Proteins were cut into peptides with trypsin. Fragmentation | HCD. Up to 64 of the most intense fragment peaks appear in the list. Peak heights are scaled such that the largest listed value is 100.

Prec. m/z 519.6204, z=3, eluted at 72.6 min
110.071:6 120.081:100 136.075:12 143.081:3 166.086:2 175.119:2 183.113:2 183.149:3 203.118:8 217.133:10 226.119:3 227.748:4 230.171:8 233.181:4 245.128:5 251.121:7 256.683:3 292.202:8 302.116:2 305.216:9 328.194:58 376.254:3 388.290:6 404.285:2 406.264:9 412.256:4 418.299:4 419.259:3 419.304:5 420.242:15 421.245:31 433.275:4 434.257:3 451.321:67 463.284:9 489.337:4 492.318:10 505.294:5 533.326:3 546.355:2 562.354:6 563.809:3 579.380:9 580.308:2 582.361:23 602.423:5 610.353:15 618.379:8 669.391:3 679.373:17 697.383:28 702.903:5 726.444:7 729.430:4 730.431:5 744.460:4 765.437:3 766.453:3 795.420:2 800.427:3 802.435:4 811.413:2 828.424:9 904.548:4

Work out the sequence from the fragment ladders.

The precursor ion (m/z 519.6204, charge 3+) has a neutral mass of 1555.839 Da.

y series, read from the C-terminus, beginning at water plus a proton (19.018):
y1 451.321: +432.303 = K(+304.21)
y2 582.361: +131.040 = M
y3 729.430: +147.069 = F
Going from the last y ion to the whole peptide (MH+): 827.42 = unidentified residues

b ions: N-terminus first, starting mass one proton (1.007):
b1 406.264: +405.257 = T with the terminal +304.21
b2 463.284: +57.020 = G
b3 610.353: +147.069 = F
b4 697.383: +87.030 = S
b5 828.424: +131.041 = M
The last b ion falls 710.41 short of MH+ minus water, which corresponds to unidentified residues

The peptide comes out as (+304.21)-TGFSMFMK(+304.21), calculated mass 1555.839 Da.

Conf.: near certain
What each peak is: 120.081: imm(F); 305.216: tag ion; 406.264: b(1); 451.321: y(1); 463.284: b(2); 582.361: y(2); 610.353: b(3); 669.391: a(4); 679.373: b(4)-H2O; 697.383: b(4); 729.430: y(3); 800.427: a(5); 828.424: b(5)